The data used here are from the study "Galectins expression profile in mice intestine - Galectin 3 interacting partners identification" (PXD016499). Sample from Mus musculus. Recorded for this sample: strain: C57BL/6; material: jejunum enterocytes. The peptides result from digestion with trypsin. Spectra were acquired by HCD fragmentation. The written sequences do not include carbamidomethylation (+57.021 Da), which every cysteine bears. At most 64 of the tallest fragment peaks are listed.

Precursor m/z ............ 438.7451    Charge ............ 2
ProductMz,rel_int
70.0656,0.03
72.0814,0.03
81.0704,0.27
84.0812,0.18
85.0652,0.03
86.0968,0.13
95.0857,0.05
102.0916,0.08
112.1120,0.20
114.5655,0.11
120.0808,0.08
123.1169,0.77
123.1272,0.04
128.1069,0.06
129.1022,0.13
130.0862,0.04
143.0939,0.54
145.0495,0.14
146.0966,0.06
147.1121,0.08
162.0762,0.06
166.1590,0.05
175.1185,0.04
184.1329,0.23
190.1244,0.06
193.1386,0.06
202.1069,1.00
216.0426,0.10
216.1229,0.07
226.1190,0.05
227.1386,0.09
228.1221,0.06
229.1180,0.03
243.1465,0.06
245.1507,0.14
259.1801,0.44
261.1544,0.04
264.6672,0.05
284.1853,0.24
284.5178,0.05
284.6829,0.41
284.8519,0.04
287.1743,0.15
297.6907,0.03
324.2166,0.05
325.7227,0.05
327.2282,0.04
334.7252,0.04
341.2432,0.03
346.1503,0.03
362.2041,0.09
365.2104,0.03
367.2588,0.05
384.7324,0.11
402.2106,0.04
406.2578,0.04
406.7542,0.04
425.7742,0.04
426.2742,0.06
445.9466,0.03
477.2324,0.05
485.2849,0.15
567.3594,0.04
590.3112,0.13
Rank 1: [Delta:H(2)C(2)]-FLLDTNK
How sure: 0.65
Observed mass: 875.476 Da
Ion assignments: y1 147.11; y2 261.15; y3 362.20; y4 477.23; y5 590.31; b2 287.17; y1-H2O 129.10; y1-NH3 130.09; y2-H2O 243.15; a1 146.10; a2 259.18; imm K-NH3 84.08; imm L/I 86.10; imm F 120.08